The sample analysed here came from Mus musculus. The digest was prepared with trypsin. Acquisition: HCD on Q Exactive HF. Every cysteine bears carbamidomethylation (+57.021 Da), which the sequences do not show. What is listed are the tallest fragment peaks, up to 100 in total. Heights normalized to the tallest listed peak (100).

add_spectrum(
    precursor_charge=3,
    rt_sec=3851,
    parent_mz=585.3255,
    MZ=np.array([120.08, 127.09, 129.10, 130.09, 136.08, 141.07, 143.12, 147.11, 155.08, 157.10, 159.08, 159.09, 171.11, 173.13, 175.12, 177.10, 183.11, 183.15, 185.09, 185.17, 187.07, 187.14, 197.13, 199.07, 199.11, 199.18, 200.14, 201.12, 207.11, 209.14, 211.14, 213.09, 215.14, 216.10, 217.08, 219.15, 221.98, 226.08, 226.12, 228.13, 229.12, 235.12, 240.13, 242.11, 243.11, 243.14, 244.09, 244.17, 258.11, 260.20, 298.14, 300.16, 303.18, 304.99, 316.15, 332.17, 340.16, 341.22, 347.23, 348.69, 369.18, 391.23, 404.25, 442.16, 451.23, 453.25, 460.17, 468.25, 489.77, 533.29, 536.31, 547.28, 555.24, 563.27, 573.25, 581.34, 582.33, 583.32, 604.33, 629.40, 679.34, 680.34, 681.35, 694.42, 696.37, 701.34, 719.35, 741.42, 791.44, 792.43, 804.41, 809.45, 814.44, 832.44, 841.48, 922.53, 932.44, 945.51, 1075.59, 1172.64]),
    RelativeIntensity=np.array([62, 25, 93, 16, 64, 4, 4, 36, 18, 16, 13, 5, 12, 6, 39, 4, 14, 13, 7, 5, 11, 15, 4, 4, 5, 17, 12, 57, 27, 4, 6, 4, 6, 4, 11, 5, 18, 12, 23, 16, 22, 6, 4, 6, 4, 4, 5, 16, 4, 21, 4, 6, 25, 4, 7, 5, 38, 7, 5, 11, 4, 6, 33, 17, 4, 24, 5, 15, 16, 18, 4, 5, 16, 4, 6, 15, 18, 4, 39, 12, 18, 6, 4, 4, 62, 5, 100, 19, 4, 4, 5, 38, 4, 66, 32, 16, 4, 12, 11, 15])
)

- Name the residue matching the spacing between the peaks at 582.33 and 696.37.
  Difference 114.04, in line with asparagine (N) (residue mass 114.04).

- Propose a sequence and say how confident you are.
  DLKPQNLLIN(deam)AEGSIK, 99%

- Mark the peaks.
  {"y1-H2O": 129.10, "y1-NH3": 130.09, "y1": 147.11, "a2": 201.12, "b2": 229.12, "internal AEG": 258.11, "y2": 260.20, "internal IN(deam)A": 300.16, "internal PQN": 340.16, "internal NLL": 341.22, "y3": 347.23, "b6^2+": 348.69, "y4": 404.25, "internal PQNL": 453.25, "internal KPQN": 468.25, "y5": 533.29, "b5": 582.33, "y6": 604.33, "b6-NH3": 679.34, "b6": 696.37, "y7-H2O": 701.34, "y7": 719.35, "b7-H2O": 791.44, "b7-NH3": 792.43, "b7": 809.45, "y8-H2O": 814.44, "y8": 832.44, "b8": 922.53, "y9": 945.51, "y11": 1172.64}

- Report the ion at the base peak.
  The peak at m/z 719.35 is y7: the last 7 residues (NAEGSIK), charge 1+.